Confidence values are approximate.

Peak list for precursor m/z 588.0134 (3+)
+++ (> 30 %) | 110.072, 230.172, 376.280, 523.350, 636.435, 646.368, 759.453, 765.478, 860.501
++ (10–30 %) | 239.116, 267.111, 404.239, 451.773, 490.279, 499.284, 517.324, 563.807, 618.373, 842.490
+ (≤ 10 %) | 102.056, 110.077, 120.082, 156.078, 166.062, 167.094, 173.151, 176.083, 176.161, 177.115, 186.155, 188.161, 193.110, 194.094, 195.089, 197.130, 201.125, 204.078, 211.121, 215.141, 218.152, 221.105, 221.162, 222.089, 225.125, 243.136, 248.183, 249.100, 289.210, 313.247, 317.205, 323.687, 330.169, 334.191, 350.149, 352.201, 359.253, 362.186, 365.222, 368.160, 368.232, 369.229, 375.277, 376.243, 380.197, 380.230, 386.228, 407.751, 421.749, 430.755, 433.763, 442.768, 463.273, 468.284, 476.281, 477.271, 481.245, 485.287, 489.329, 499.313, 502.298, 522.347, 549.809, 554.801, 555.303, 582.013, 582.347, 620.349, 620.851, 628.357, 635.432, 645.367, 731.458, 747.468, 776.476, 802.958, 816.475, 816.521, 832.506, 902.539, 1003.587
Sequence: [TMT6plex]-SSLELTHELFK[TMT6plex] - confident, 99%
Formula: C75[13C]8H134N16[15N]2O23
Error: +6.0 ppm
Matched intensity: 89%
Taxon: Desulfitobacterium hafniense
Stretches of unproven order: none
Peak identities:
110.072,imm H
646.368,b4
523.350,y2
636.435,y3
376.280,y1
765.478,y4
860.501,b6
759.453,b5
230.172,whole tag
517.324,b3
239.116,internal TH
842.490,b6-H2O
267.111,internal HE
563.807,b8²⁺
404.239,b2
499.284,b7²⁺
451.773,y5²⁺
618.373,a4
490.279,b7-H2O²⁺
489.329,a3
249.100,internal HE-H2O
902.539,y5
317.205,b1
368.160,internal THE
362.186,internal HEL-H2O
747.468,y4-H2O
832.506,a6
211.121,internal TH-CO
731.458,a5
215.141,internal LT
221.105,internal TH-H2O
620.851,b9²⁺ iso1
380.197,internal HEL
197.130,internal LT-H2O
376.243,a2
620.349,b9²⁺
102.056,imm E
481.245,internal ELTH
243.136,internal LE
1003.587,y6
289.210,a1
555.303,b8-H2O²⁺ iso1
554.801,b8-H2O²⁺
499.313,b3-H2O
120.082,imm F
386.228,b2-H2O
352.201,internal LTH
502.298,y6²⁺
225.125,internal LE-H2O
350.149,internal THE-H2O
628.357,b4-H2O
582.013,precursor-H2O³⁺
201.125,internal SL
359.253,y1-NH3
442.768,y5-H2O²⁺
330.169,internal SLE
334.191,internal LTH-H2O

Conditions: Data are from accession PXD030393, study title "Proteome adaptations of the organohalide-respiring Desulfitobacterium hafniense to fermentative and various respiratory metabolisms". Organism of origin: Desulfitobacterium hafniense DCB-2. Conditions of this sample: strain: DCB-2; material: cells; extract: OFF-Gel peptide fraction; fraction: 05. Peptides were generated by digestion with trypsin. Fragment spectra were generated by HCD and measured on Orbitrap Fusion Lumos.